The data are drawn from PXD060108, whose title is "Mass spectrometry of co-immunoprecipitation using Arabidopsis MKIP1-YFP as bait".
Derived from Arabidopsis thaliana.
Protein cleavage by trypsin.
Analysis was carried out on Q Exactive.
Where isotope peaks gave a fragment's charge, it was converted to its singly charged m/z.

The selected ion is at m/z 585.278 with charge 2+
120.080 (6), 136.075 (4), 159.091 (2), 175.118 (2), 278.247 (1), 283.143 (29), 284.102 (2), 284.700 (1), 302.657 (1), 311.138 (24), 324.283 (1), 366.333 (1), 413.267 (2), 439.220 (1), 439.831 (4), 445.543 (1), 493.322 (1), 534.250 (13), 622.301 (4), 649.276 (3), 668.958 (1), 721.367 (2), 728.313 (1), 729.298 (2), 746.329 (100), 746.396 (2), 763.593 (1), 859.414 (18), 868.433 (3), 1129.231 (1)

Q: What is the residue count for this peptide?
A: Peptide length = 9 residues.

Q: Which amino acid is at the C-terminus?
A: Arginine (R).

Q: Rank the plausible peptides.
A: {"FYLPDETER": "very high, 99%"}

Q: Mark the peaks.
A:
- F immonium, 120.08
- Y immonium, 136.08
- y1, 175.12
- a2, 283.14
- b2, 311.14
- y4, 534.25
- y5, 649.28
- y6-H2O, 728.31
- y6-NH3, 729.30
- y6, 746.33
- y7, 859.41

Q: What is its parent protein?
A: Surfeit locus protein 6 (AN1_LOCUS21330, A0A654FYJ4), residues 42 to 50; number of other genes with the same peptide: 3.

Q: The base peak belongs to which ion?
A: Ion: y6. m/z: 746.329. Corresponds to the last 6 residues (PDETER), charge 1+.

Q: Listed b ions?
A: b2.

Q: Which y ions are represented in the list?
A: y1, y4, y5, y6 and y7.